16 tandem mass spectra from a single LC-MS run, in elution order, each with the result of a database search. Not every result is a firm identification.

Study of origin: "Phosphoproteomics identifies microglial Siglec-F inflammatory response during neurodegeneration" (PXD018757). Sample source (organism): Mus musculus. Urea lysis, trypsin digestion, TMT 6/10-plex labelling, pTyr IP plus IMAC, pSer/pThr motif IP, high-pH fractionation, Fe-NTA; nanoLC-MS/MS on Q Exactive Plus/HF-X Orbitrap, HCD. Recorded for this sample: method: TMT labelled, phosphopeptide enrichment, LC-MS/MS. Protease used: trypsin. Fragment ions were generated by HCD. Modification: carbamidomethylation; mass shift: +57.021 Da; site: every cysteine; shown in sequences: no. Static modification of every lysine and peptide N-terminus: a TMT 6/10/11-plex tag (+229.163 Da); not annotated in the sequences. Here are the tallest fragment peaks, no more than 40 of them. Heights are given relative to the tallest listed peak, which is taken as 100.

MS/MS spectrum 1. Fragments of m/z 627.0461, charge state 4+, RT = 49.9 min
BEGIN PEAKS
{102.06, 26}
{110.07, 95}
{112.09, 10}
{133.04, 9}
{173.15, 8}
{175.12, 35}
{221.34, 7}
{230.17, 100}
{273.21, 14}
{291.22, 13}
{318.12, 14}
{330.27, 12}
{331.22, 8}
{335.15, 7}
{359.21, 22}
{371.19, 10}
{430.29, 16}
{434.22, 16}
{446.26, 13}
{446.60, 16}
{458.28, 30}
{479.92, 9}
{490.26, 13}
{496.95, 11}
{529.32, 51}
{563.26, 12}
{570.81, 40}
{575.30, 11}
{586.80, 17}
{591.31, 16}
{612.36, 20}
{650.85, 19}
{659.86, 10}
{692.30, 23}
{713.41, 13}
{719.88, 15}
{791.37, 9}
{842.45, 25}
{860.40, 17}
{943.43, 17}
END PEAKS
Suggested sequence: EVAM[Oxidation]TEHKM[Oxidation]S[Phospho]VEEVCR 90% or EVAM[Oxidation]T[Phospho]EHKM[Oxidation]SVEEVCR 10%
Localization is not certain.
Calculated monoisotopic mass: 2504.1516 Da; Species: Mus musculus; Stretches of unproven order: M4-S10
Labelled peaks for the first candidate: 230.17 is tag ion | 110.07 is H immonium | 529.32 is b3 | 175.12 is y1 | 458.28 is b2 | 102.06 is E immonium | 842.45 is b6-CH4SO | 692.30 is y5 | 359.21 is b1 | 612.36 is b4-CH4SO | 860.40 is y7-H3PO4 | 430.29 is a2 | 434.22 is y3 | 318.12 is y2-NH3 | 713.41 is b5-CH4SO | 563.26 is y4 | 112.09 is R-NH3 immonium | 133.04 is C(cam) immonium | 791.37 is y6 | 331.22 is a1 | 335.15 is y2

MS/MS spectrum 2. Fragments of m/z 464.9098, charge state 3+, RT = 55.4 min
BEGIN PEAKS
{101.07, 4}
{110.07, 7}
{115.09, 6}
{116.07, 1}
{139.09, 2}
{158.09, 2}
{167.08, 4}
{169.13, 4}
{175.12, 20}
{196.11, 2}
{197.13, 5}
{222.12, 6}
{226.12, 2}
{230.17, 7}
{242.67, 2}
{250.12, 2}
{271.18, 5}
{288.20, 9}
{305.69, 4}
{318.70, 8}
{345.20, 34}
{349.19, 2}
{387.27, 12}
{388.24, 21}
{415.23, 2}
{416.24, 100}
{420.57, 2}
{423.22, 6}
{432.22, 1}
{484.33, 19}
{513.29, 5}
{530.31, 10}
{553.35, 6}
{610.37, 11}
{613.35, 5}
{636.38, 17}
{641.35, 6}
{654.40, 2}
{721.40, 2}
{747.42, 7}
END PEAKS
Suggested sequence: DAPQTS[Phospho]PVLR 95%
Calculated monoisotopic mass: 1391.7013 Da; Species: Mus musculus; Stretches of unproven order: T5-S6
Labelled peaks: 416.24 is b2 | 345.20 is b1 | 388.24 is a2 | 175.12 is y1 | 484.33 is y4 | 387.27 is y3 | 288.20 is y2 | 230.17 is tag ion | 553.35 is y5-H3PO4 | 641.35 is b4 | 197.13 is int PV | 613.35 is a4 | 271.18 is y2-NH3 | 513.29 is b3 | 169.13 is int PV-CO | 101.07 is Q immonium | 654.40 is y6-H3PO4 | 242.67 is y4++ | 158.09 is y1-NH3 | 226.12 is int PQ

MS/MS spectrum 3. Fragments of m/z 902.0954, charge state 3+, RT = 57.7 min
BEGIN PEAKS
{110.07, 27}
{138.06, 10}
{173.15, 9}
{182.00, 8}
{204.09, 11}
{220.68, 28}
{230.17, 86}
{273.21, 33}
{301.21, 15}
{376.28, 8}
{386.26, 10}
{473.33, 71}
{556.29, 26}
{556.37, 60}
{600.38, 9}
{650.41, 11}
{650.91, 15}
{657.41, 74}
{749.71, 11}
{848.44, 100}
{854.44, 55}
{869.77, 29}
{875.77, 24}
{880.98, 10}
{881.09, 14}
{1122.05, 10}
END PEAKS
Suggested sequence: AM[Oxidation]GDEDS[Phospho]GDSDTSPKPSPK 60% or AM[Oxidation]GDEDSGDS[Phospho]DTSPKPSPK 15% or AM[Oxidation]GDEDSGDSDTS[Phospho]PKPSPK 10%
Localization is not certain.
Species: Mus musculus
Labelled peaks for the first candidate: 230.17 is tag ion | 657.41 is y4 | 473.33 is y2 | 556.37 is y6++ | 273.21 is a1 | 556.29 is b4-CH4SO | 650.91 is y8++ isotope | 301.21 is b1 | 650.41 is y8++ | 376.28 is y1

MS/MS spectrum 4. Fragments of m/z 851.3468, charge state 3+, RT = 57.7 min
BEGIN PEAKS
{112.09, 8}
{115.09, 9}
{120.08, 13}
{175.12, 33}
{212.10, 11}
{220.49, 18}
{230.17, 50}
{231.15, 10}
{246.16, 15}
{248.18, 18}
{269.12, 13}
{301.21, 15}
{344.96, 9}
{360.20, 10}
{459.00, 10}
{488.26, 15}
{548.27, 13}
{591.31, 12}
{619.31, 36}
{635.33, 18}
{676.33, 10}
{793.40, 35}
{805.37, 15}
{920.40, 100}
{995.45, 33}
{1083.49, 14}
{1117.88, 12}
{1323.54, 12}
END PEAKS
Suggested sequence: ACSAGEDPNGSDS[Phospho]SDSAFQNAR 65% or ACSAGEDPNGS[Phospho]DSSDSAFQNAR 30%
Localization is not certain.
Species: Mus musculus
Labelled peaks for the first candidate: 920.40 is b7 | 230.17 is tag ion | 619.31 is b4 | 793.40 is y7 | 175.12 is y1 | 995.45 is y9 | 635.33 is y5 | 488.26 is y4 | 246.16 is y2 | 805.37 is b6 | 301.21 is b1 | 548.27 is b3 | 120.08 is F immonium | 269.12 is int PNG | 591.31 is a4 | 1323.54 is y13-H3PO4 | 212.10 is int PN | 676.33 is b5 | 360.20 is y3 | 112.09 is R-NH3 immonium

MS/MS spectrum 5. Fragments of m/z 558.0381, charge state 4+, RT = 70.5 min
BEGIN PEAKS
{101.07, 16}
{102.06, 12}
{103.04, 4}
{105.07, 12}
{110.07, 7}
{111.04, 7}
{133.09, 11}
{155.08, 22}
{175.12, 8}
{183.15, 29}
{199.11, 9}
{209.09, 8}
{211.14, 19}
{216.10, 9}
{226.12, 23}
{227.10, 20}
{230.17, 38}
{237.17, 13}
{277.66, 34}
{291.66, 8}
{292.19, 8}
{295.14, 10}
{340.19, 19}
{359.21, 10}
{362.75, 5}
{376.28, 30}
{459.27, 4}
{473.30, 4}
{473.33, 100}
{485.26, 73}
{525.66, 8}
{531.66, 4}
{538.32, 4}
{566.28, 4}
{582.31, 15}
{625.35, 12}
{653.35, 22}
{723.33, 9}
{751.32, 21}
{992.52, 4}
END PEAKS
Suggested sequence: EGS[Phospho]PAPLEPEPGASQPK 90%
Calculated monoisotopic mass: 2228.1132 Da; Species: Mus musculus; Stretches of unproven order: G2-A5, P6-Q15
Labelled peaks: 473.33 is y2 | 485.26 is b3-H3PO4 | 230.17 is tag ion | 376.28 is y1 | 183.15 is int PL-CO | 226.12 is int QP | 155.08 is int PG | 653.35 is b5-H3PO4 | 751.32 is b5 | 227.10 is int EP | 211.14 is int PL | 340.19 is int PLE | 101.07 is Q immonium | 582.31 is b4-H3PO4 | 237.17 is y2++ | 102.06 is E immonium | 359.21 is b1 | 216.10 is int SQ | 723.33 is a5 | 199.11 is int EP-CO | 209.09 is int EP-H2O | 992.52 is b8-H3PO4 | 566.28 is int PLEPE

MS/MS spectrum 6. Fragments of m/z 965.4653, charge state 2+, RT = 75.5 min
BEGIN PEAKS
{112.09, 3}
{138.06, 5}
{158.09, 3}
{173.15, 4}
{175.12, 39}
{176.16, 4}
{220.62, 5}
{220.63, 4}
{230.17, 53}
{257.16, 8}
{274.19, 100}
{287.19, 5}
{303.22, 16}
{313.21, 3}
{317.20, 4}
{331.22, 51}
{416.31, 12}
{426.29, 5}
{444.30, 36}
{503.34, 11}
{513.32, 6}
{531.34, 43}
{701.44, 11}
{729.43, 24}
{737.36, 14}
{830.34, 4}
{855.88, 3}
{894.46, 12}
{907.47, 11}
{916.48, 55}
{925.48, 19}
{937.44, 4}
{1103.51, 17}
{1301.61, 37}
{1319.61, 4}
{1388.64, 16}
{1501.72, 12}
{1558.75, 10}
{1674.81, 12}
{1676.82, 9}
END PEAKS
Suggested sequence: TLSPTPS[Phospho]AEGYQDVR 98%
Calculated monoisotopic mass: 1928.9084 Da; Species: Mus musculus; Stretches of unproven order: P4-T5, P6-S7, A8-E9, G10-D13
Labelled peaks: 274.19 is y2 | 916.48 is precursor-H3PO4++ | 230.17 is tag ion | 331.22 is b1 | 531.34 is b3 | 175.12 is y1 | 1301.61 is y12-H3PO4 | 444.30 is b2 | 729.43 is b5 | 1103.51 is y10-H3PO4 | 1388.64 is y13-H3PO4 | 303.22 is a1 | 737.36 is y6 | 416.31 is a2 | 701.44 is a5 | 503.34 is a3 | 1558.75 is b13-H3PO4 | 257.16 is y2-NH3 | 513.32 is b3-H2O | 426.29 is b2-H2O | 937.44 is y8 | 112.09 is R-NH3 immonium | 158.09 is y1-NH3

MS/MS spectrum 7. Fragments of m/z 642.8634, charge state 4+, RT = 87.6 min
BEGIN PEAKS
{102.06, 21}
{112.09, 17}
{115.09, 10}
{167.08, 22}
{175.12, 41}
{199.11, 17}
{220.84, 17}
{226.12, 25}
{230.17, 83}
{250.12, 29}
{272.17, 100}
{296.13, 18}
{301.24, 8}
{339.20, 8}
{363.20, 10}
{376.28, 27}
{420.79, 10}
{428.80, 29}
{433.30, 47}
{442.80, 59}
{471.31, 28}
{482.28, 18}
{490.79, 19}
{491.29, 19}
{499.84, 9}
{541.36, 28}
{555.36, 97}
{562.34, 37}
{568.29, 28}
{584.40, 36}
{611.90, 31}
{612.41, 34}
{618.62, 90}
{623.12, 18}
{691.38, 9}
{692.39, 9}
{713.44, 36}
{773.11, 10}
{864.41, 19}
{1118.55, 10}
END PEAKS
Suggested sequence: VKPTPQLLPPTDRPMS[Phospho]PR 90%
Calculated monoisotopic mass: 2567.4065 Da; Species: Mus musculus; Stretches of unproven order: V1-T4, P5-Q6, L8-S16
Labelled peaks: 272.17 is y2 | 555.36 is b6++ | 230.17 is tag ion | 442.80 is b4++ | 175.12 is y1 | 612.41 is b7++ isotope | 611.90 is b7++ | 568.29 is y10-H3PO4++ | 112.09 is R-NH3 immonium | 363.20 is y6-H3PO4++ | 301.24 is a1 | 339.20 is int PQL

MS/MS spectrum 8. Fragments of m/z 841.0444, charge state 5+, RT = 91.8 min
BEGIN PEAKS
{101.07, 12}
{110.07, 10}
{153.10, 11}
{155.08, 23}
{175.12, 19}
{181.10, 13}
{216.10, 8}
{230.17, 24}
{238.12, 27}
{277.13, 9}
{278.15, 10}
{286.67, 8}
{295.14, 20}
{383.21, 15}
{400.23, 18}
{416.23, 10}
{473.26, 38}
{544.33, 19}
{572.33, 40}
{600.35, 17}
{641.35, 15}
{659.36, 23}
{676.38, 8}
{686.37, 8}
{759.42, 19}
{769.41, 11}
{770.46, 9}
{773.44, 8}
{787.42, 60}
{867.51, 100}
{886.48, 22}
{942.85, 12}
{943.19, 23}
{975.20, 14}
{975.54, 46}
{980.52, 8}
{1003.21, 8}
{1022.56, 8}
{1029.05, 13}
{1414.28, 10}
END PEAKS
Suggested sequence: GEGVSQVGPGT[Phospho]PPAPESPRKPISGVQGNDPGISLPQR 50% or GEGVSQVGPGTPPAPES[Phospho]PRKPISGVQGNDPGISLPQR 30% or GEGVSQVGPGTPPAPESPRKPIS[Phospho]GVQGNDPGISLPQR 10%
Localization is not certain.
Species: Mus musculus
Labelled peaks for the first candidate: 867.51 is y8 | 787.42 is b6 | 975.54 is y26+++ isotope | 572.33 is b4 | 473.26 is b3 | 230.17 is tag ion | 155.08 is int GP | 943.19 is y25+++ isotope | 659.36 is b5 | 886.48 is b7 | 175.12 is y1 | 759.42 is a6 | 544.33 is a4 | 400.23 is y3 | 600.35 is y5 | 383.21 is y3-NH3 | 641.35 is b5-H2O | 975.20 is y26+++ | 942.85 is y25+++ | 101.07 is Q immonium | 769.41 is b6-H2O | 416.23 is b2 | 770.46 is y7 | 1022.56 is b9-H2O | 216.10 is int SQ

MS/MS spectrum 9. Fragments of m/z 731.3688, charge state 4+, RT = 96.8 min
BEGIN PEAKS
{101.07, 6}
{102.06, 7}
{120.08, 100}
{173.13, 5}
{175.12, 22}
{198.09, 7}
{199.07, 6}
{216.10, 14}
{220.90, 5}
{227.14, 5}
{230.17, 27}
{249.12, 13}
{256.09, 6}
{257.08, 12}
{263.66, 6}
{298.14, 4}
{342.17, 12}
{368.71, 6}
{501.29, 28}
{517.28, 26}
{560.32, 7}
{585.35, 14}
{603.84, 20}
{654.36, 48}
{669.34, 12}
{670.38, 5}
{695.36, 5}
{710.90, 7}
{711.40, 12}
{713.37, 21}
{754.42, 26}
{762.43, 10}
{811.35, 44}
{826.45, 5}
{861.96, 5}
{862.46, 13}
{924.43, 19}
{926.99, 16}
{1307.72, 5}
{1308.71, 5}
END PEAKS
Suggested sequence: TTS[Phospho]PDLFESQSLTSASSKPSSAR 60% or TT[Phospho]SPDLFESQSLTSASSKPSSAR 20% or T[Phospho]TSPDLFESQSLTSASSKPSSAR 15%
Localization is not certain.
Species: Mus musculus
Labelled peaks for the first candidate: 120.08 is F immonium | 654.36 is y11++ | 811.35 is b5 | 501.29 is b3-H3PO4 | 230.17 is tag ion | 517.28 is y5 | 754.42 is y13++ | 175.12 is y1 | 713.37 is b5-H3PO4 | 603.84 is y10++ | 924.43 is b6 | 216.10 is int SQ | 711.40 is y12++ isotope | 102.06 is E immonium | 560.32 is y9++ | 710.90 is y12++ | 198.09 is int SQ-H2O | 101.07 is Q immonium | 826.45 is b6-H3PO4 | 861.96 is y15++ | 1308.71 is y11 isotope | 1307.72 is y11

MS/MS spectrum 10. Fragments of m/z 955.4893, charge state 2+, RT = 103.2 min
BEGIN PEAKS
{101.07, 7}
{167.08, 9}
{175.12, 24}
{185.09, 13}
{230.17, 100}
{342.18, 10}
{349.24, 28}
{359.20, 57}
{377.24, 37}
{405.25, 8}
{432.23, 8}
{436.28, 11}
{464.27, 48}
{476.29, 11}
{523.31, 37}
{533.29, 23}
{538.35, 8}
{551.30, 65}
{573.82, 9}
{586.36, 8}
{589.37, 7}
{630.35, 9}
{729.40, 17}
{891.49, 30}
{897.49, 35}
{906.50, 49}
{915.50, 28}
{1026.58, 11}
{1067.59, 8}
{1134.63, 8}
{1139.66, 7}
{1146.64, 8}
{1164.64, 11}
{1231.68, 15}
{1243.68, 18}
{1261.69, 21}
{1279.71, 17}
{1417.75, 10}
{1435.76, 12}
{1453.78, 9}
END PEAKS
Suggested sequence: FSSPPPLAIGTSS[Phospho]PSR 80% or FSSPPPLAIGTS[Phospho]SPSR 10% or FSSPPPLAIGT[Phospho]SSPSR 10%
Localization is not certain.
Species: Mus musculus
Labelled peaks for the first candidate: 230.17 is tag ion | 551.30 is b3 | 359.20 is y3 | 906.50 is precursor-H3PO4++ | 464.27 is b2 | 523.31 is a3 | 377.24 is b1 | 349.24 is a1 | 175.12 is y1 | 533.29 is b3-H2O | 1261.69 is y13-H3PO4 | 185.09 is int SP | 1435.76 is y15-H3PO4 | 1026.58 is b8 | 436.28 is a2 | 1164.64 is y12-H3PO4 | 476.29 is int PPPLA | 342.18 is y3-NH3 | 1453.78 is b13-H3PO4 | 167.08 is int SP-H2O | 630.35 is b4-H2O | 1067.59 is y11-H3PO4 | 405.25 is int PPPL | 589.37 is int PPPLAI | 1139.66 is b9

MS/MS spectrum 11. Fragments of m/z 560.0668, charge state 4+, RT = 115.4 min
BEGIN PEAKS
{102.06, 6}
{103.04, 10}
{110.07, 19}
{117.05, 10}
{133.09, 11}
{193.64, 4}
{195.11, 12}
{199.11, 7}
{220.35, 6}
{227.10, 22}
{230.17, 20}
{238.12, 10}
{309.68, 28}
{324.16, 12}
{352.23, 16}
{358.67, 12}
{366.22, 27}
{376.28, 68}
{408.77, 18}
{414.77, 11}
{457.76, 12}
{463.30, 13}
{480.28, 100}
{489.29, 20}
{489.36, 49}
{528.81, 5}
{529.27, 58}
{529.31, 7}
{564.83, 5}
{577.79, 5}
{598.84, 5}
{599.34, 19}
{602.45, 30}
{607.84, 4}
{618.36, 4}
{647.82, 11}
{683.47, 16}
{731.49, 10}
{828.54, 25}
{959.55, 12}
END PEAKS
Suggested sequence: RYS[Phospho]LIDPASPPELLK 99%
Calculated monoisotopic mass: 2236.2274 Da; Stretches of unproven order: Y2-S3, L4-D6, A8-S9
Labelled peaks: 480.28 is b6-H3PO4++ | 376.28 is y1 | 529.27 is b6++ | 489.36 is y2 | 602.45 is y3 | 309.68 is b3-H3PO4++ | 366.22 is b4-H3PO4++ | 828.54 is y5 | 227.10 is int PE | 230.17 is tag ion | 463.30 is y6++ | 358.67 is b3++ | 195.11 is int PP | 324.16 is int PPE | 959.55 is b6-H3PO4 | 414.77 is y5++ | 647.82 is b9-H2O++ | 731.49 is y4 | 199.11 is int PE-CO | 102.06 is E immonium | 528.81 is b7-H3PO4++ | 577.79 is b7++ | 618.36 is b3-H3PO4 | 193.64 is b1++ | 607.84 is b9-H3PO4++

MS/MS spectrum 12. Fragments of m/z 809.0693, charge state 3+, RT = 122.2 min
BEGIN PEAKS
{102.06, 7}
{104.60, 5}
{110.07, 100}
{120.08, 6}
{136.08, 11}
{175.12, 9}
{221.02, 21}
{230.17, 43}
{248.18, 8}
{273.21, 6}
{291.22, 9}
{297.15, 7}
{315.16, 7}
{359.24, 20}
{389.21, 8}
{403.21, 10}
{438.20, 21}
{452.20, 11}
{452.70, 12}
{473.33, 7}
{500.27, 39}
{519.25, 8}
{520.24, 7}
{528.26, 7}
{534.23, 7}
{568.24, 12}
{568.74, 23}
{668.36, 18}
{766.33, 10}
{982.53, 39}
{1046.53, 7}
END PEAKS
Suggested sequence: SNS[Phospho]PAHYSLLPSLQM[Oxidation]DALR 80% or S[Phospho]NSPAHYSLLPSLQM[Oxidation]DALR 10%
Localization is not certain.
Species: Mus musculus
Labelled peaks for the first candidate: 110.07 is H immonium | 230.17 is tag ion | 500.27 is b3-H3PO4 | 982.53 is y9-CH4SO | 359.24 is y3 | 668.36 is b5-H3PO4 | 568.24 is b8-H2O++ | 452.70 is b6++ isotope | 136.08 is Y immonium | 452.20 is b6++ | 403.21 is b6-H3PO4++ | 766.33 is b5 | 175.12 is y1 | 1046.53 is y9 | 528.26 is b8-H3PO4++

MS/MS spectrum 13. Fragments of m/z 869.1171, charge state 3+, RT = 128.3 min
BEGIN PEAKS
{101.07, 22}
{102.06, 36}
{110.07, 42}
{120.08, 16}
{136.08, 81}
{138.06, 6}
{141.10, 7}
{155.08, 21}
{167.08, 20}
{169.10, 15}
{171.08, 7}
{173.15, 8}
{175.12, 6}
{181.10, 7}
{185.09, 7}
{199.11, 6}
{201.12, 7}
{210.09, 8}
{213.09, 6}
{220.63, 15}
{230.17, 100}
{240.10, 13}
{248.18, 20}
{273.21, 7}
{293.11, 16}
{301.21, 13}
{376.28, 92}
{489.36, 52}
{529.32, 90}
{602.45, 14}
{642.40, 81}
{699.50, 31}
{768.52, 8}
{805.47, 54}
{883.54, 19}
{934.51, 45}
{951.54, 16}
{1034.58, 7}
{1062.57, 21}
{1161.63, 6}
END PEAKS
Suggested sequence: AIDIYEQVGTSAM[Oxidation]DS[Phospho]PLLK 98%
Calculated monoisotopic mass: 2604.3164 Da; Species: Mus musculus; Stretches of unproven order: I2-D3, G9-S15
Labelled peaks: 230.17 is tag ion | 376.28 is y1 | 529.32 is b3 | 136.08 is Y immonium | 642.40 is b4 | 805.47 is b5 | 489.36 is y2 | 934.51 is b6 | 102.06 is E immonium | 699.50 is y4 | 101.07 is Q immonium | 1062.57 is b7 | 883.54 is y6-H3PO4 | 293.11 is int YE | 602.45 is y3 | 301.21 is b1 | 768.52 is y5-H3PO4 | 1034.58 is a7 | 273.21 is a1 | 1161.63 is b8

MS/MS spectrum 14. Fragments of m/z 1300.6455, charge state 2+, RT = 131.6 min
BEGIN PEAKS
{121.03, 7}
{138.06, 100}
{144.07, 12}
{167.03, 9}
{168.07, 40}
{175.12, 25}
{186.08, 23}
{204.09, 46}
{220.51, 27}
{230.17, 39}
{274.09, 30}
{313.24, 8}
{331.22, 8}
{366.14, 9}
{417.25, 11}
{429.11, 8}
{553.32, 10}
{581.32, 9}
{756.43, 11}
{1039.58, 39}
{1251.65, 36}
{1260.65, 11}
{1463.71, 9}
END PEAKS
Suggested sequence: TSYQS[Phospho]LTELNDSPVPLELER 55% or TSYQSLT[Phospho]ELNDSPVPLELER 25% or TS[Phospho]YQSLTELNDSPVPLELER 5%
Localization is not certain.
Species: Mus musculus
Labelled peaks for the first candidate: 1039.58 is y9 | 230.17 is tag ion | 1251.65 is precursor-H3PO4++ | 175.12 is y1 | 756.43 is y6 | 417.25 is y3 | 553.32 is a3 | 581.32 is b3 | 1463.71 is b11-H3PO4 | 331.22 is b1

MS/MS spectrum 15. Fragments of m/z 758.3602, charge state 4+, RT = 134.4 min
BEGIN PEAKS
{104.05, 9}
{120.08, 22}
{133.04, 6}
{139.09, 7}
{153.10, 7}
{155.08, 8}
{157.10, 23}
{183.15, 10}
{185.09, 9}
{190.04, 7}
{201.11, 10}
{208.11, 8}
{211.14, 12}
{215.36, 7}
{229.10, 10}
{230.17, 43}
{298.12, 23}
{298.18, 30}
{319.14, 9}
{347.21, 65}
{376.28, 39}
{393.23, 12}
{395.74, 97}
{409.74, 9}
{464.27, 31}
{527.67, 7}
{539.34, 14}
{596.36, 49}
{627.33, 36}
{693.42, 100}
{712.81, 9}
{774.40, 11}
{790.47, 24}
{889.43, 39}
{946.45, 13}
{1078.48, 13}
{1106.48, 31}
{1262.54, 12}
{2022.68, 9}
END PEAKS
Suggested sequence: YAYFNGCSSPTAPLS[Phospho]PMSPPGYK 30% or YAYFNGCSSPTAPLSPMS[Phospho]PPGYK 30% or YAYFNGCSS[Phospho]PTAPLSPMSPPGYK 15% or YAYFNGCSSPT[Phospho]APLSPMSPPGYK 5%
Localization is not certain.
Species: Mus musculus
Labelled peaks for the first candidate: 693.42 is y4 | 395.74 is y5++ | 347.21 is y4++ | 596.36 is y3 | 230.17 is tag ion | 376.28 is y1 | 627.33 is b3 | 464.27 is b2 | 790.47 is y5 | 157.10 is int SP-CO | 120.08 is F immonium | 539.34 is y2 | 1262.54 is b9-NH3 | 393.23 is b1 | 211.14 is int PL | 774.40 is b4 | 229.10 is int PM | 201.11 is int PM-CO | 183.15 is int PL-CO | 104.05 is M immonium | 185.09 is int SP | 319.14 is int FNG | 155.08 is int PG | 133.04 is C(cam) immonium

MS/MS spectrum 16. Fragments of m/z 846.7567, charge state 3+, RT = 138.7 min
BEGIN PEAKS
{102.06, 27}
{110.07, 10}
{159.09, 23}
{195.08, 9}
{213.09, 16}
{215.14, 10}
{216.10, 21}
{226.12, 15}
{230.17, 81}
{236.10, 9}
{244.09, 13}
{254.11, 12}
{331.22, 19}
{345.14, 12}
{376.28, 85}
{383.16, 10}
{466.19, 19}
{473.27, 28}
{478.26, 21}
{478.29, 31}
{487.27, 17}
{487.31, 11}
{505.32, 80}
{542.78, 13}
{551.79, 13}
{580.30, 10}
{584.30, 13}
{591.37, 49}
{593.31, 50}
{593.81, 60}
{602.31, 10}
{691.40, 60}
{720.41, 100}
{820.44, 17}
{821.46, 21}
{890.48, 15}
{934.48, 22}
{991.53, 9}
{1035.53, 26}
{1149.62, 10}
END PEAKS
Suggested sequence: TFLETS[Phospho]TETALTNEWEK 70% or TFLETST[Phospho]ETALTNEWEK 15% or TFLETSTET[Phospho]ALTNEWEK 10%
Localization is not certain.
Species: Mus musculus
Labelled peaks for the first candidate: 720.41 is b4 | 376.28 is y1 | 230.17 is tag ion | 505.32 is y2 | 691.40 is y3 | 591.37 is b3 | 478.29 is b2 | 102.06 is E immonium | 1035.53 is y6 | 159.09 is W immonium | 934.48 is y5 | 821.46 is b5 | 216.10 is int TN | 331.22 is b1 | 820.44 is y4 | 890.48 is b6-H3PO4 | 244.09 is int NE | 345.14 is int TNE | 487.31 is y2-H2O | 215.14 is int LT | 991.53 is b7-H3PO4